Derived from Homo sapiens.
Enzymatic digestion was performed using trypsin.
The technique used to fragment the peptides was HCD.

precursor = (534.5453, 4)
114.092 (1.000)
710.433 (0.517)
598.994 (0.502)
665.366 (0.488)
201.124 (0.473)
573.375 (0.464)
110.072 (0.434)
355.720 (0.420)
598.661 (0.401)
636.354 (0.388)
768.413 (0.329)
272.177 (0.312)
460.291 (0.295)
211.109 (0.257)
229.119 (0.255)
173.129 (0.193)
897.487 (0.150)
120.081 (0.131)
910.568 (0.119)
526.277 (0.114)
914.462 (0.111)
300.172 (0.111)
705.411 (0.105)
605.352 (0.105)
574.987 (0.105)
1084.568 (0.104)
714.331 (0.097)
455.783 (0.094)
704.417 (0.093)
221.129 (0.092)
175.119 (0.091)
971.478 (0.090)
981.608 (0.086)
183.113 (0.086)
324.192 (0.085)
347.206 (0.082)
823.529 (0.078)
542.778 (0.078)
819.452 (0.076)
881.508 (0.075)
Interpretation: (ac)-VSLAADRGGADVASIHLLTAR
Posterior probability: 99%
Molecular formula: C91H155N29O30; Calculated monoisotopic mass: 2134.1495 Da; Bonds covered: 11 of 20; Neutral mass: 2134.152 Da; Order not fixed by the main ion series: A5-A13, T19-A20
Matched peaks:
114.092 (1.000) = a1
710.433 (0.517) = y6
598.994 (0.502) = y18^3+ isotope
665.366 (0.488) = y20^3+
201.124 (0.473) = a2
573.375 (0.464) = y5
110.072 (0.434) = Imm-H
355.720 (0.420) = y6^2+
598.661 (0.401) = y18^3+
636.354 (0.388) = y19^3+
768.413 (0.329) = unknown
272.177 (0.312) = unknown
460.291 (0.295) = y4
211.109 (0.257) = b2-18
229.119 (0.255) = b2
173.129 (0.193) = unknown
897.487 (0.150) = y18^2+
120.081 (0.131) = unknown
910.568 (0.119) = unknown
526.277 (0.114) = unknown
914.462 (0.111) = unknown
300.172 (0.111) = unknown
705.411 (0.105) = unknown
605.352 (0.105) = unknown
574.987 (0.105) = y17^3+
1084.568 (0.104) = unknown
714.331 (0.097) = unknown
455.783 (0.094) = y8^2+
704.417 (0.093) = unknown
221.129 (0.092) = unknown
175.119 (0.091) = y1
971.478 (0.090) = unknown
981.608 (0.086) = unknown
183.113 (0.086) = unknown
324.192 (0.085) = b3-18
347.206 (0.082) = y3
823.529 (0.078) = y7
542.778 (0.078) = unknown
819.452 (0.076) = unknown
881.508 (0.075) = unknown